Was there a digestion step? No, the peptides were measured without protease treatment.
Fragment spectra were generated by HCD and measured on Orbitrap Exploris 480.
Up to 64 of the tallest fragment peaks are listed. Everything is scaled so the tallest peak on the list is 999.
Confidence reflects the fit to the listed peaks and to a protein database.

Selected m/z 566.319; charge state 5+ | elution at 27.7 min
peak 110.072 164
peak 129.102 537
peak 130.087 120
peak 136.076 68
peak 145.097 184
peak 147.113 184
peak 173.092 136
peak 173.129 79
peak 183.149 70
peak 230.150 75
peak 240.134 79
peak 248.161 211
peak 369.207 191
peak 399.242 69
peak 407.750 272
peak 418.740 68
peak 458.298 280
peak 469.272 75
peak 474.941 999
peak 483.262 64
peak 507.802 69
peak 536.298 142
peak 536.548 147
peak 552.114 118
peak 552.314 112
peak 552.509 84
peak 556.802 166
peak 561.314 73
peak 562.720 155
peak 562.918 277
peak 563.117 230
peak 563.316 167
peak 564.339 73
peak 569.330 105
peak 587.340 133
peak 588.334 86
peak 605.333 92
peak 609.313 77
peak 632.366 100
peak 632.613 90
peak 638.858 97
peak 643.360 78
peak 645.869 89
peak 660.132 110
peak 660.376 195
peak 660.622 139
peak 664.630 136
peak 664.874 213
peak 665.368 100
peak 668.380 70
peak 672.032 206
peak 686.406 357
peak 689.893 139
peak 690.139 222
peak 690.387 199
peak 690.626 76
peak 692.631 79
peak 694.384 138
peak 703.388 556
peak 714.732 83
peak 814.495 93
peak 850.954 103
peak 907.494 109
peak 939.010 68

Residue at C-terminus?
Lysine [K].

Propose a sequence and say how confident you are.
ATEKKQKSILYDERSVHKVEPITK, 0.99

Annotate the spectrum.
474.941 = y12+++; 703.388 = b12++; 129.102 = y1-H2O; 686.406 = y6; 458.298 = y4; 562.918 = p-NH3^5; 563.117 = p-NH3^5 13C; 248.161 = y2; 672.032 = b17+++; 145.097 = a2; 147.113 = y1; 563.316 = p-NH3^5 13C2; 110.072 = immonium H; 562.720 = p-H2O^5; 694.384 = b12-H2O++; 173.092 = b2; 587.340 = y5; 130.087 = y1-NH3; 552.114 = y23^5; 552.314 = y23^5 13C; 907.494 = y15++; 569.330 = y10++; 850.954 = y14++; 814.495 = y7; 605.333 = y15+++; 645.869 = b11++; 714.732 = b18+++; 230.150 = y2-H2O; 564.339 = b10++; 668.380 = b6-H2O; 399.242 = y7-NH3++; 507.802 = b9++; 939.010 = b16++; 136.076 = immonium Y